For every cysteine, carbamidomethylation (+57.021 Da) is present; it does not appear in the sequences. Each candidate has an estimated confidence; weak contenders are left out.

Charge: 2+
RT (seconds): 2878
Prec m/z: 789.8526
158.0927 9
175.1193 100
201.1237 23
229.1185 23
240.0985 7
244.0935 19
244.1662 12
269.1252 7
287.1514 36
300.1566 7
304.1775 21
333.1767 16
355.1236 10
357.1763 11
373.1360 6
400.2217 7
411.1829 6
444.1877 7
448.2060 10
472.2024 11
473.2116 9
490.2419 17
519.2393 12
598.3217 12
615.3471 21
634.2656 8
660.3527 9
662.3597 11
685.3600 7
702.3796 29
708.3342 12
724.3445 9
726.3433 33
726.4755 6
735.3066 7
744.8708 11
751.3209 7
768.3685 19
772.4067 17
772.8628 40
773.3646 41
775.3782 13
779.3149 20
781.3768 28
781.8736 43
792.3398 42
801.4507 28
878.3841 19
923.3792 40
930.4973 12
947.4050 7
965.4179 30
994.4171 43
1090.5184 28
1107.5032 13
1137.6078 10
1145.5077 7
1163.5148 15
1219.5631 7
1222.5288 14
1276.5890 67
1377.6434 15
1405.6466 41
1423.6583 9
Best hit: VEQDLAMGTDADGEK (0.99)
Precursor mass error: +1.7 ppm | Share of listed intensity explained: 25% | Bonds covered: 11 of 14 | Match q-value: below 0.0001 | Order taken from the database: V1-E2, G13-K15
Assignments: 994.42: y10; 792.34: y8; 923.38: y9; 229.12: b2; 201.12: a2; 244.09: ADG internal; 333.18: y3; 1222.53: y12; 1107.50: y11; 519.24: y5; 357.18: b3; 472.20: b4; 355.12: EQD-H2O internal; 448.21: y4; 634.27: y6; 300.16: DLA internal; 735.31: y7; 373.14: EQD internal

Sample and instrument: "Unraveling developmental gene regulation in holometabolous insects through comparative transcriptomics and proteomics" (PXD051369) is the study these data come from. Biological source: Bombyx mori. Recorded for this sample: material: whole animal; time: pupa, day 3 post-pupation; stage: pupa. The peptides come from proteins digested with trypsin. The fragmentation method was HCD, and the measurements were made on Orbitrap Exploris 480.